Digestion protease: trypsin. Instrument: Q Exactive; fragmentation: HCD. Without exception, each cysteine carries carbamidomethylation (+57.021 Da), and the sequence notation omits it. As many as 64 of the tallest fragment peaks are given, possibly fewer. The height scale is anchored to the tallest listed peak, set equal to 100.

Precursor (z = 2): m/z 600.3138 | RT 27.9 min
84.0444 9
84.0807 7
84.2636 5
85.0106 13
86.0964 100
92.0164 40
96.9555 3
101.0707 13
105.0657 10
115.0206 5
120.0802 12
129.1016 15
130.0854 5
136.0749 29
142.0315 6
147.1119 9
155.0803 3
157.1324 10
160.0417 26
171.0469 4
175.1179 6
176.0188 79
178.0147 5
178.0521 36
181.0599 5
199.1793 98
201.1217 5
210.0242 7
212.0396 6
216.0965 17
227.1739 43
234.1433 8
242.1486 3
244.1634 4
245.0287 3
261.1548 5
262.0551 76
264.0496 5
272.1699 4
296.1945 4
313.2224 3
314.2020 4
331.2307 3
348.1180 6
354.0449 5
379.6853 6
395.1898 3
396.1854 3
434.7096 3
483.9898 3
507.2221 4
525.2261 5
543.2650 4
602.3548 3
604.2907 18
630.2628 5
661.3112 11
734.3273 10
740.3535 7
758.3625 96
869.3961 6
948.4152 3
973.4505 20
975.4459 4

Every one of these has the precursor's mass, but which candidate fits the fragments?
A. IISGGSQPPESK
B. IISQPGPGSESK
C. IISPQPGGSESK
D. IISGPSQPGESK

B; IISQPGPGSESK.

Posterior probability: 99%
Ions assigned: 86.10: imm. L/I; 199.18: a2; 758.36: y8; 227.17: b2; 973.45: y10; 604.29: y6; 216.10: internal SQ; 129.10: y1-H2O; 101.07: imm. Q; 661.31: y7; 84.04: imm. E-H2O; 147.11: y1; 234.14: y2; 84.08: imm. K-NH3; 740.35: y8-H2O; 379.69: y8^2+; 869.40: y9-NH3; 525.23: internal PGPGSE; 201.12: internal IS; 130.09: y1-NH3; 314.20: b3; 296.19: b3-H2O; 434.71: y9-H2O^2+; 396.19: internal PGPGS; 155.08: internal PG